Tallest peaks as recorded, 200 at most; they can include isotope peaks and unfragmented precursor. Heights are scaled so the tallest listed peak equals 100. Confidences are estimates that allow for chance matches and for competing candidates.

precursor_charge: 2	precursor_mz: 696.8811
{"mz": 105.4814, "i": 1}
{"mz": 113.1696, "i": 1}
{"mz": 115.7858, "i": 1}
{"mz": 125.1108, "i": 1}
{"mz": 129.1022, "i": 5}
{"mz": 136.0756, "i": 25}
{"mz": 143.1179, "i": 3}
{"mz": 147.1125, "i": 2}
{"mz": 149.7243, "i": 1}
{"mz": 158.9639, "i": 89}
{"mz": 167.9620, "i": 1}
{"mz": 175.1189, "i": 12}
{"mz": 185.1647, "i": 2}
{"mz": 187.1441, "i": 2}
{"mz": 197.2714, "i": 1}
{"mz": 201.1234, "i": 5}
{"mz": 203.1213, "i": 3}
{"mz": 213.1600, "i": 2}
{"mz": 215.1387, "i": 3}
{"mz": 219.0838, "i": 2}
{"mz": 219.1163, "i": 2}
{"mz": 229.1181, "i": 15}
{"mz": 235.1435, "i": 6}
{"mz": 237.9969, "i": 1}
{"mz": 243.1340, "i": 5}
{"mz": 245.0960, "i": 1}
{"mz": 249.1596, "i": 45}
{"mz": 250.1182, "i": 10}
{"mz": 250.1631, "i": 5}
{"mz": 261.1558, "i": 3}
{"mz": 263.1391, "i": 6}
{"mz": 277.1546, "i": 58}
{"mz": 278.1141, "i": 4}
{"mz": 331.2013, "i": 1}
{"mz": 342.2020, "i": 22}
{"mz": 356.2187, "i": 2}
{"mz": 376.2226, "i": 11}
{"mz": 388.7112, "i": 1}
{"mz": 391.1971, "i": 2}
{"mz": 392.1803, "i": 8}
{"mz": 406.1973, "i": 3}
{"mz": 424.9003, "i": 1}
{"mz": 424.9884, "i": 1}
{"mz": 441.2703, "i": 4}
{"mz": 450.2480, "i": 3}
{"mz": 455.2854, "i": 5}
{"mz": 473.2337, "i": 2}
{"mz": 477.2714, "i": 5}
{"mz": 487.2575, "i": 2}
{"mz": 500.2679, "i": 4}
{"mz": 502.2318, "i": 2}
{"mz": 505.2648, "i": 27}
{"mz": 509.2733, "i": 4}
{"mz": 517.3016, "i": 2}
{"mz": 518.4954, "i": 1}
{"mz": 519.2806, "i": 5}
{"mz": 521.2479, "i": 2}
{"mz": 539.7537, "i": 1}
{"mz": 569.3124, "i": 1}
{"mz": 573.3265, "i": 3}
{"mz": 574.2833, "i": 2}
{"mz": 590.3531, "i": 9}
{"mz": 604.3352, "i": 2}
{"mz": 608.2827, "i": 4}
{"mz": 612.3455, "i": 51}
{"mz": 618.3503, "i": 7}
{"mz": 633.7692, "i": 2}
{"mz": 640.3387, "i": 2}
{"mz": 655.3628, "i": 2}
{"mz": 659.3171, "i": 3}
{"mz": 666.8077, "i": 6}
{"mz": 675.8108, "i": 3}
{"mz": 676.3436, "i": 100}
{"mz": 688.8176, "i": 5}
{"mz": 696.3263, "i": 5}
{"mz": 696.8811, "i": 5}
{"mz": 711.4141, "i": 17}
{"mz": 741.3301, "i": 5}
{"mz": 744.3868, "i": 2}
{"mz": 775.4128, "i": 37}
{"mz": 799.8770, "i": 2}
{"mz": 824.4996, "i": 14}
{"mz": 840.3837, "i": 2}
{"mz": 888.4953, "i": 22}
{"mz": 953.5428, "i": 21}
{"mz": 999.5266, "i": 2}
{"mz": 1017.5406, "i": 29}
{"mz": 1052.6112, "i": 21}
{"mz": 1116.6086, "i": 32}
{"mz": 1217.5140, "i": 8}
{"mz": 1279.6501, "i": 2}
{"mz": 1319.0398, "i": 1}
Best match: LYVELVPEM[Oxidation]KR [0.99]
Monoisotopic mass: 1391.7483 Da
Bond coverage: 8 of 10
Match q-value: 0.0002
Organism: Candidatus Nitrosocaldus
Precursor neutral mass: 1391.748 Da
Stretches of unproven order: P7-E8, M9-K10
Marked peaks:
ion	m/z
immonium Y	136.0756
y1+	175.1189
int(LV-CO)	185.1647
int(VE-CO)	201.1234
int(LV)	213.1600
int(EL-CO)	215.1387
int(VE)	229.1181
int(YV-CO)	235.1435
int(EL)	243.1340
a2+	249.1596
a2+ isotope	250.1631
int(YV)	263.1391
b2+	277.1546
int(VEL)	342.2020
b3+	376.2226
int(YVE)	392.1803
int(VELV)	441.2703
y3+	450.2480
a4+	477.2714
b4-H2O+	487.2575
y8-H2O++	500.2679
int(PEM[Oxidation]K)	502.2318
b4+	505.2648
y8++	509.2733
a5+	590.3531
y5-CH4SO+	612.3455
b5+	618.3503
y10++	640.3387
y5-NH3+	659.3171
y5+	676.3436
prec++	696.8811
y6-CH4SO+	711.4141
y6+	775.4128
y7-CH4SO+	824.4996
y7+	888.4953
y8-CH4SO+	953.5428
y8-H2O+	999.5266
y8+	1017.5406
y9-CH4SO+	1052.6112
y9+	1116.6086

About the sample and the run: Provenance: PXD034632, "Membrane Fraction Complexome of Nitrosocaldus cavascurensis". The sample was obtained from Candidatus Nitrosocaldus cavascurensis. Sample conditions: material: cell membrane fraction; medium: freshwater medium with 1 mM ammonium chloride and 1 mM pyruvate; setting: bioreactor batch culture at 68 °C, pH 7.0; extract: n-dodecyl-beta-D-maltoside solubilized membrane proteins, blue-native PAGE gel bands. The sample was digested using trypsin. Tandem mass spectra were obtained on Q Exactive HF. Fragments with a clear isotope pattern were recalculated as singly charged ions.